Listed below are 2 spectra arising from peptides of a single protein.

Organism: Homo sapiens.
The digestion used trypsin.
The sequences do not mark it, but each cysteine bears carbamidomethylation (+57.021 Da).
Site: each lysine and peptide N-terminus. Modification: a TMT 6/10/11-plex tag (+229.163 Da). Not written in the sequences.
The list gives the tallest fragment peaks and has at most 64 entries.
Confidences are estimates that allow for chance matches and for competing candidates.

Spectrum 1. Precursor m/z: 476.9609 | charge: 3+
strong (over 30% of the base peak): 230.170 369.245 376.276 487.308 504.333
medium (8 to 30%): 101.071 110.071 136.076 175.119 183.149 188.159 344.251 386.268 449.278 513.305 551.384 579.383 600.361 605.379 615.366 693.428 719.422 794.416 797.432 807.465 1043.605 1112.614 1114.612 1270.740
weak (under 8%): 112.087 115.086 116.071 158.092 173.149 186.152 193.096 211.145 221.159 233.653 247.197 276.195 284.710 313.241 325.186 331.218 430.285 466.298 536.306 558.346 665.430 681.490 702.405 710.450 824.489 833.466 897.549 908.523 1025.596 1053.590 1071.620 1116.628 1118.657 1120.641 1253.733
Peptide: RPLNNTQK, probability 99%
Fragment ions: {"101.07": "Q immonium", "112.09": "R-NH3 immonium", "230.17": "cleaved tag", "233.65": "b2-NH3^2", "325.19": "int. PLN", "376.28": "y1", "386.27": "b1", "466.30": "b2-NH3", "487.31": "y2-NH3", "504.33": "y2", "513.31": "y7-H2O^2", "579.38": "b3-NH3", "605.38": "y3", "693.43": "b4-NH3", "702.41": "y4-NH3", "710.45": "b4", "719.42": "y4", "807.47": "b5-NH3", "824.49": "b5", "833.47": "y5", "908.52": "b6-NH3", "1025.60": "y7-H2O", "1043.61": "y7", "1053.59": "b7"}

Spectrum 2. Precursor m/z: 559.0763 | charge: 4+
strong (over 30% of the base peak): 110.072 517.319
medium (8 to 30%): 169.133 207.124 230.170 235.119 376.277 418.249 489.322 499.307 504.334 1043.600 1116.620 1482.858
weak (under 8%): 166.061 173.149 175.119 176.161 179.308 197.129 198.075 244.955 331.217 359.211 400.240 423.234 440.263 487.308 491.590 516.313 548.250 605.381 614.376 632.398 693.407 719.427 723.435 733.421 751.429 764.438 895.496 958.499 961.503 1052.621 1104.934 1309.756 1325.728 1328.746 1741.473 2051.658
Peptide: TSVPHPVSRPLNNTQK, probability 99%
Fragment ions: {"110.07": "H immonium", "169.13": "int. VP-CO", "197.13": "int. VP", "207.12": "int. PH-CO", "230.17": "cleaved tag", "235.12": "int. PH", "331.22": "b1", "376.28": "y1", "400.24": "b2-H2O", "418.25": "b2", "440.26": "int. PVSR", "487.31": "y2-NH3", "489.32": "a3", "499.31": "b3-H2O", "504.33": "y2", "517.32": "b3", "605.38": "y3", "614.38": "b4", "693.41": "y10^2", "719.43": "y4", "723.44": "a5", "733.42": "b5-H2O", "751.43": "b5", "1043.60": "y7", "1482.86": "y11"}

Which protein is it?
Aurora kinase A (AURKA, O14965).

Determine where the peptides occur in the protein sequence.
TSVPHPVSRPLNNTQK (82-97), RPLNNTQK (90-97).

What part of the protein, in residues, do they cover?
16/403 residues (4%).